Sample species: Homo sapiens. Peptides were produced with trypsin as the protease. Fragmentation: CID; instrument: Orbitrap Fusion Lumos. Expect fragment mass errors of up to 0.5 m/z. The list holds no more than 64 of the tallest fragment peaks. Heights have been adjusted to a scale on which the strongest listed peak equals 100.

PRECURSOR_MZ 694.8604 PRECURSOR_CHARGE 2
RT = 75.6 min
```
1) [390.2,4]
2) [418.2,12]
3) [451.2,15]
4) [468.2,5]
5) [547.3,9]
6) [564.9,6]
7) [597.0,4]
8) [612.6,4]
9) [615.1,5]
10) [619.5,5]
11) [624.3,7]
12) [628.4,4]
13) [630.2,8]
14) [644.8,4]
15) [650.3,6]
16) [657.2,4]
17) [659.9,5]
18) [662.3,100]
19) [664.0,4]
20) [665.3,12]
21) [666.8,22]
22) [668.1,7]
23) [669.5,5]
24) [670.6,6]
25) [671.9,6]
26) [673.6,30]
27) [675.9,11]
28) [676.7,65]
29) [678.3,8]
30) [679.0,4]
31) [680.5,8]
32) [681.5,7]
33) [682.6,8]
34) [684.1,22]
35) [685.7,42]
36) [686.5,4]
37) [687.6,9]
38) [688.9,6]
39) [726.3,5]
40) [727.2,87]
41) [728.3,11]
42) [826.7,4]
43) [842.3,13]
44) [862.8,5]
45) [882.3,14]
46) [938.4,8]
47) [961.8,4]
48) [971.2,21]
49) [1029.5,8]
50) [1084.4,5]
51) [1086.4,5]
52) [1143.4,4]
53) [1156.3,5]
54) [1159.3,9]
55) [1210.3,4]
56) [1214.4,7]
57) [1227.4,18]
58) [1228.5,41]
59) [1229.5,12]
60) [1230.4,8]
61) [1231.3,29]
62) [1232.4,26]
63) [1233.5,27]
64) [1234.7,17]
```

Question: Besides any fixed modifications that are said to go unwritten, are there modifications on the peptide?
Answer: Yes, it has a TMTpro tag on the N-terminus.

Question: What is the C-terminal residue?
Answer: Arginine [R].

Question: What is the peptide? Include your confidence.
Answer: [TMTpro]-LEDGYFGGAR [very strong, 99%]

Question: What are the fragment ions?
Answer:
m/z 390.2: a1
m/z 418.2: b1
m/z 547.3: b2
m/z 662.3: b3
m/z 685.7: precursor-H2O(2+)
m/z 727.2: y7
m/z 728.3: y7 isotope
m/z 842.3: y8
m/z 882.3: b5
m/z 971.2: y9
m/z 1029.5: b6
m/z 1086.4: b7
m/z 1143.4: b8
m/z 1214.4: b9

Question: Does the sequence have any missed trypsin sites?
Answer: Count: 0.